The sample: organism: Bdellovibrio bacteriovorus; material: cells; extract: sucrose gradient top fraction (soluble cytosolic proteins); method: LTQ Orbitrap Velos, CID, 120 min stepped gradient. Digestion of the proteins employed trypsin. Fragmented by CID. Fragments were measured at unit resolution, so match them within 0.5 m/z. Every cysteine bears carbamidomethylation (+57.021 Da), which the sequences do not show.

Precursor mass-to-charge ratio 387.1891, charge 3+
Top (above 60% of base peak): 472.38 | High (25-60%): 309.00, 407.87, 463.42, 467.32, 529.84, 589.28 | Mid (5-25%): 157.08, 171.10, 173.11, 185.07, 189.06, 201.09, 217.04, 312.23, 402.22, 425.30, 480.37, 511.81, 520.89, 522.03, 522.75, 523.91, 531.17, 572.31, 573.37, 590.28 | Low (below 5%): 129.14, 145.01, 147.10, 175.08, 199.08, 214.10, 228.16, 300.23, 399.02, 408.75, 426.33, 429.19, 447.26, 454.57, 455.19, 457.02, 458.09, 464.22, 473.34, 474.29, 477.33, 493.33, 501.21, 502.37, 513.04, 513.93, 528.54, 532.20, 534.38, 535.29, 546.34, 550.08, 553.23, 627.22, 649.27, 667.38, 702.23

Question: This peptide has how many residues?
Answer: 9 amino acid residues.

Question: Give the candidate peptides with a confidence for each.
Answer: TDEFNQLHR (prob. 0.99)

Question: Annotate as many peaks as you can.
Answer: 472.38 y7++, 529.84 y8++, 589.28 b5-H2O+, 463.42 y7-H2O++, 407.87 y6++, 217.04 b2+, 590.28 b5-H2O+ M+1, 520.89 y8-H2O++, 312.23 y2+, 157.08 y1-H2O+ or y2++, 425.30 y3+, 189.06 a2+, 175.08 y1+, 426.33 y3+ M+1

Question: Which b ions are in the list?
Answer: b2.

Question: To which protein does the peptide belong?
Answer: Uncharacterized protein (AZI87_09815, A0A161PGX0, Bdellovibrio bacteriovorus), residues 175 to 183; it is shared, with other genes numbering 3.

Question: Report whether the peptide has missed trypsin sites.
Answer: None present.

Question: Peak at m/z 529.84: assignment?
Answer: m/z 529.84 is identified as y8++, representing the last 8 residues (DEFNQLHR), charge 2+.